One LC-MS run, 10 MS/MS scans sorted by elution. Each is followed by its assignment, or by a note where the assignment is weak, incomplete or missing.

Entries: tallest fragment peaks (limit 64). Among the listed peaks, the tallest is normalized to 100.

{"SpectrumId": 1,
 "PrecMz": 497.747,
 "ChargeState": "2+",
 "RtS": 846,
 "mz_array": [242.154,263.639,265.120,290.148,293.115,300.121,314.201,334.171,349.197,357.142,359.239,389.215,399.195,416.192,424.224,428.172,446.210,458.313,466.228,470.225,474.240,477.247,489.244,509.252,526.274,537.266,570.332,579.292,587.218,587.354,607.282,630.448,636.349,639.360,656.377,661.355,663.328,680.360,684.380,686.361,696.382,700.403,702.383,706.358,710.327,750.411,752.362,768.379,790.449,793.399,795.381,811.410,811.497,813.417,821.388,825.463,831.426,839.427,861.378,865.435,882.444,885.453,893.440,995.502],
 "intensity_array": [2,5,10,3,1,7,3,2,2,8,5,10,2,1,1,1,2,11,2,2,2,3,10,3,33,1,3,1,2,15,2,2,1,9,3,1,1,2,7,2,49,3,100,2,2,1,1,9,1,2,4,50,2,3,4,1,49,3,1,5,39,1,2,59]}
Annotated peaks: none
Top hit: unknown

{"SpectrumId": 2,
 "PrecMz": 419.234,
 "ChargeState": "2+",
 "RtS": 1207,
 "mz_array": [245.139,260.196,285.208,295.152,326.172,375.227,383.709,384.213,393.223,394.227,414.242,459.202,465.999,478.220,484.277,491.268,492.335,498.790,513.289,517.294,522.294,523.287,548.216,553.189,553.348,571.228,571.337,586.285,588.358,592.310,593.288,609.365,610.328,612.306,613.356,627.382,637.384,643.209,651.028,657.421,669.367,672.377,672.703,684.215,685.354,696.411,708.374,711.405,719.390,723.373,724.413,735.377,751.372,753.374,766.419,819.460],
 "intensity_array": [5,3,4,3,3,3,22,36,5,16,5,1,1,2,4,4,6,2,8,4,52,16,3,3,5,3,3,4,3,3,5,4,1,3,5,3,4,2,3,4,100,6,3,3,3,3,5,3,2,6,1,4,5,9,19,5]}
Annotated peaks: 375.227 (y3), 522.294 (y4), 669.367 (y5), 766.419 (y6), 383.709 (y6(2+)), 491.268 (PFFV internal)
Top hit: APFFVEK
Confidence: very weak

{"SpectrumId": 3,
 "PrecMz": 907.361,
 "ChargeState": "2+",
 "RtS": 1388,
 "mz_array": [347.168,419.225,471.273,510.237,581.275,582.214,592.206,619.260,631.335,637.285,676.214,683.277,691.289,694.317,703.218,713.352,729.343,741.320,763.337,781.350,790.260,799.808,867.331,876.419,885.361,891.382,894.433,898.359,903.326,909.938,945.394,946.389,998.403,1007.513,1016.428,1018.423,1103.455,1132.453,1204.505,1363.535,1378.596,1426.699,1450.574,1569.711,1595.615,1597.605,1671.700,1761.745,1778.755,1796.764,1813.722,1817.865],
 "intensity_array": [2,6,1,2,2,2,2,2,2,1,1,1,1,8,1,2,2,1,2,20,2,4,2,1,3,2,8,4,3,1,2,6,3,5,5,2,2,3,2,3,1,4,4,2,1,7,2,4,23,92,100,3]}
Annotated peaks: none
Top hit: unknown

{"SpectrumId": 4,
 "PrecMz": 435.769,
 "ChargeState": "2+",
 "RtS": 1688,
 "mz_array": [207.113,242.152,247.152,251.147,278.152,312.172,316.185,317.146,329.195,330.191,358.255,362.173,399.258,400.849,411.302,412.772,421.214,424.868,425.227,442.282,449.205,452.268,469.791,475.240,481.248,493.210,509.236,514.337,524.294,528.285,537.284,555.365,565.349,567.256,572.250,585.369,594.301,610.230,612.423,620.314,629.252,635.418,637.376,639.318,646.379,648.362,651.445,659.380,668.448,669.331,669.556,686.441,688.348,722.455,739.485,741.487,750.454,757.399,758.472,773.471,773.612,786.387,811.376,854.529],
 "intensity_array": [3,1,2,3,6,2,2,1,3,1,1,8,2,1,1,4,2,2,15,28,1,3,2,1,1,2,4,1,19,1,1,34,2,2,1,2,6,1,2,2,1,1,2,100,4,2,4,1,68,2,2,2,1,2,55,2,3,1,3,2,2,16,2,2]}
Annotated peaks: 329.195 (y3), 442.282 (y4), 555.365 (y5), 668.448 (y6), 739.485 (y7), 312.172 (y3-NH3), 722.455 (y7-NH3), 411.302 (ALLL internal)
Top hit: MALLLGPR
Confidence: moderate

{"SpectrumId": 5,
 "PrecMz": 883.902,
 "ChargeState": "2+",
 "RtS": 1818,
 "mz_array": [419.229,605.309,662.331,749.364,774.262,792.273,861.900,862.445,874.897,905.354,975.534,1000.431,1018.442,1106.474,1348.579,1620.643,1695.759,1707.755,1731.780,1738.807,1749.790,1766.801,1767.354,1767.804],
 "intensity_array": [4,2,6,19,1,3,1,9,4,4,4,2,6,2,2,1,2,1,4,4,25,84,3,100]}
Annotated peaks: none
Top hit: unknown

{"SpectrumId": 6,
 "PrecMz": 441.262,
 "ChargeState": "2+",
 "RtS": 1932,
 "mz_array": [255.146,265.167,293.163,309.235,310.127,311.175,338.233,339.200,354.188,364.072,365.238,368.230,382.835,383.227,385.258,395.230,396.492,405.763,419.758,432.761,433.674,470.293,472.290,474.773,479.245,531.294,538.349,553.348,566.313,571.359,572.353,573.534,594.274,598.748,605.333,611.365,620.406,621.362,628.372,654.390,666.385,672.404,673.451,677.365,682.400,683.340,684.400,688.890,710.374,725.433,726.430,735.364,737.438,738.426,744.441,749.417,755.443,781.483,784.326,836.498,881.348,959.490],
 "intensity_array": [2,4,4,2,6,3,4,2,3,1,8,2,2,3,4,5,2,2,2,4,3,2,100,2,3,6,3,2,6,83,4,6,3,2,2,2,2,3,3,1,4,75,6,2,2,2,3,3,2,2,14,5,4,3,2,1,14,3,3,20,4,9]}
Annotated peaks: none
Top hit: none found

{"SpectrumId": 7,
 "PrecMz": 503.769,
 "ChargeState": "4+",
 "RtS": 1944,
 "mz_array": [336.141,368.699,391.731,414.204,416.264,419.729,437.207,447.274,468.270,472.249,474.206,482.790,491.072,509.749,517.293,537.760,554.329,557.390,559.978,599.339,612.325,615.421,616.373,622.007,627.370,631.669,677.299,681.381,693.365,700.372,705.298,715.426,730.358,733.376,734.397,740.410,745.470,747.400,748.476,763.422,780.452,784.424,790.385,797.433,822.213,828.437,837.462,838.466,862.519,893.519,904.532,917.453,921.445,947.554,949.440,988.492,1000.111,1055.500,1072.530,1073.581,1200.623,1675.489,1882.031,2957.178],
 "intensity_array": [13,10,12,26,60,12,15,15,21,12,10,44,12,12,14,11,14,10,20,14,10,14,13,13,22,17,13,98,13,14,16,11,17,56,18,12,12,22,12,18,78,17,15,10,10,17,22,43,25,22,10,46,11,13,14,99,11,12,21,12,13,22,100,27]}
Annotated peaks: 416.264 (y4), 681.381 (y7), 780.452 (y8), 893.519 (y9), 447.274 (y9(2+)), 482.790 (y10(2+)), 336.141 (b3), 949.440 (b8), 763.422 (y8-NH3), 947.554 (y10-NH3), 715.426 (y14-H2O(2+)), 790.385 (b15-NH3(2+))
Top hit: MGFNDRDIVALVGAHAIGR
Confidence: strong

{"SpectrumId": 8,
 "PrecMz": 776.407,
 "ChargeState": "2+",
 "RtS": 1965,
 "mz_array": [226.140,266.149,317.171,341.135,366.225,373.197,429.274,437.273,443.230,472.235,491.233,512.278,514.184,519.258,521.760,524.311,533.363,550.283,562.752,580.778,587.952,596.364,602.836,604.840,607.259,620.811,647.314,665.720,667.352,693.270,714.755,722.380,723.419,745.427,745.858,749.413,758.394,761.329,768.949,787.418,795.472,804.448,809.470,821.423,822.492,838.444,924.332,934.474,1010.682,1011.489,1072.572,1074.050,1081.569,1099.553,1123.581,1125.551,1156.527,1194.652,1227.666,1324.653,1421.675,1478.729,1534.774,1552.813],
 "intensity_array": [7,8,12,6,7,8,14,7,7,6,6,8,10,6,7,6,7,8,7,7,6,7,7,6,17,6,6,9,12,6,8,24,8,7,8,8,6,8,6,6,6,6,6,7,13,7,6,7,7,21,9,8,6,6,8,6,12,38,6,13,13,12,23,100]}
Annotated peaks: none
Top hit: no confident match

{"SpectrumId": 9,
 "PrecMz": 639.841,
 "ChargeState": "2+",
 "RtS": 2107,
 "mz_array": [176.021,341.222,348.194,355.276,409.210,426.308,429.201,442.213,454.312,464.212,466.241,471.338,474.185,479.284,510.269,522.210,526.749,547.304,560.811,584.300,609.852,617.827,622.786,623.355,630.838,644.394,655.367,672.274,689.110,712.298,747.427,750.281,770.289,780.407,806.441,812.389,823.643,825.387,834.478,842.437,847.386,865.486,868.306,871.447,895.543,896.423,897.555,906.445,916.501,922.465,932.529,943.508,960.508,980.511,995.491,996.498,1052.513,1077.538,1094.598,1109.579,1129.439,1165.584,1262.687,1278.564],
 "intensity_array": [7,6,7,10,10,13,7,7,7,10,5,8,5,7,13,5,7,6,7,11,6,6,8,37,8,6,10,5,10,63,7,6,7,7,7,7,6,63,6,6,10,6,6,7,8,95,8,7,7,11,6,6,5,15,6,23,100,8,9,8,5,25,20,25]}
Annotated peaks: none
Top hit: unknown

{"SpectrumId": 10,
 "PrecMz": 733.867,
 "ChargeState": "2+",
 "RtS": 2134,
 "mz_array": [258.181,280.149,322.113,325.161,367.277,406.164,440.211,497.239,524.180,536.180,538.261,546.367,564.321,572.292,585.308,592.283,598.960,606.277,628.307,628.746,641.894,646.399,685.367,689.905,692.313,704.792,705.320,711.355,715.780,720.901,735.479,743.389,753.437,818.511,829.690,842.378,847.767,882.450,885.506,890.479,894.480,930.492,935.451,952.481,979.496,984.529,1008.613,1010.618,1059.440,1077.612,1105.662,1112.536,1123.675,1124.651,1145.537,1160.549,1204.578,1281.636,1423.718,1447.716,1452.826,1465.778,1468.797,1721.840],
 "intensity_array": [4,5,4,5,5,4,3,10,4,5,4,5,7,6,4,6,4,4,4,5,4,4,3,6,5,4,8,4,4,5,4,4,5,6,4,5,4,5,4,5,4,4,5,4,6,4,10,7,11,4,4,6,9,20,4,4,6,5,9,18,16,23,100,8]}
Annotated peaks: none
Top hit: none found

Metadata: The specimen is from Phytophthora nicotianae. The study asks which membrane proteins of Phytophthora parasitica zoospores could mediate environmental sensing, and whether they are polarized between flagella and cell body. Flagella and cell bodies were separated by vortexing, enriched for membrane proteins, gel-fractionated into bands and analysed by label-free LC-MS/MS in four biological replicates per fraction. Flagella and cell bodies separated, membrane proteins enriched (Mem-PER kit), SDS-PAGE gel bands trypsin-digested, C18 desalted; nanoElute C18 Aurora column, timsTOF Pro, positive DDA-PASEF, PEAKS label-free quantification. Sample details: material: zoospore flagella membrane fraction; time: zoospore stage; medium: V8 liquid medium, then 2% water agar for 7 days, zoospores released in water; extract: membrane-enriched (Mem-PER), SDS-PAGE gel band in-gel tryptic digest. Protein cleavage by trypsin. Instrument = timsTOF Pro.